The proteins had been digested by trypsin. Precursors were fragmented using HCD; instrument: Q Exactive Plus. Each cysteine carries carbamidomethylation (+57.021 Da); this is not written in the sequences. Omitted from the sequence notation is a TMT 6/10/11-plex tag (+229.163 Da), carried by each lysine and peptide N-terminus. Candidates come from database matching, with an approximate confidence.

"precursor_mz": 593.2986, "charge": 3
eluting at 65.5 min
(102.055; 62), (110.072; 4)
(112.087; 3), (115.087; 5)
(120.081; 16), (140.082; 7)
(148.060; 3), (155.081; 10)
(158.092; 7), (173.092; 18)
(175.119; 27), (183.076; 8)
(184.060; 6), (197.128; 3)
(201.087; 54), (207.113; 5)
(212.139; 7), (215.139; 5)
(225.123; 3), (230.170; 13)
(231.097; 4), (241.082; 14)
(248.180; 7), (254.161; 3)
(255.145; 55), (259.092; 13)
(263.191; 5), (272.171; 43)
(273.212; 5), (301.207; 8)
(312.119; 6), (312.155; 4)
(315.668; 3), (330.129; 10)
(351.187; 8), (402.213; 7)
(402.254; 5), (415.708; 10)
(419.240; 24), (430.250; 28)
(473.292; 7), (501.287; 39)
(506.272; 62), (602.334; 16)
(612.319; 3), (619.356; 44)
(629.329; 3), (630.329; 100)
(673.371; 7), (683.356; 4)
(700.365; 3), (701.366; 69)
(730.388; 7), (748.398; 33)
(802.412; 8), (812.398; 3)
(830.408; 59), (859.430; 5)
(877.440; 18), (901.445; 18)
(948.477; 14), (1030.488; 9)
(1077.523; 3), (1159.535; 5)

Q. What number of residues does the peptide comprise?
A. Residues: 14.

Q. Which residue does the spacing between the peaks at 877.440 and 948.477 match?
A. The gap amounts to 71.037; the matching residue is alanine (A) at residue mass 71.037.

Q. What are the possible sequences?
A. AEAEAQ[Deamidated]AEELSFPR (prob. 99%)

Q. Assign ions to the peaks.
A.
b4	630.329
b5	701.366
Imm-E	102.055
y4	506.272
b6	830.408
y2-NH3	255.145
int EA	201.087
y5	619.356
y2	272.171
b3	501.287
y6	748.398
b2	430.250
y1	175.119
y3	419.240
y7	877.440
int EA-CO	173.092
b7	901.445
Imm-F	120.081
y5-NH3	602.334
int EE-H2O	241.082
y8	948.477
cleaved tag	230.170
int EE	259.092
int EAE	330.129
b8	1030.488
b1	301.207
int EA-H2O	183.076
a6	802.412
y6-H2O	730.388
y3-NH3	402.213
a3	473.292
a5	673.371
y1-NH3	158.092
int EAE-H2O	312.119
b9	1159.535
y7-H2O	859.430
a2	402.254
a1	273.212
b5-H2O	683.356
int EE-CO	231.097
Imm-R-NH3	112.087
y9	1077.523
b6-H2O	812.398
b4-H2O	612.319
y2-H2O	254.161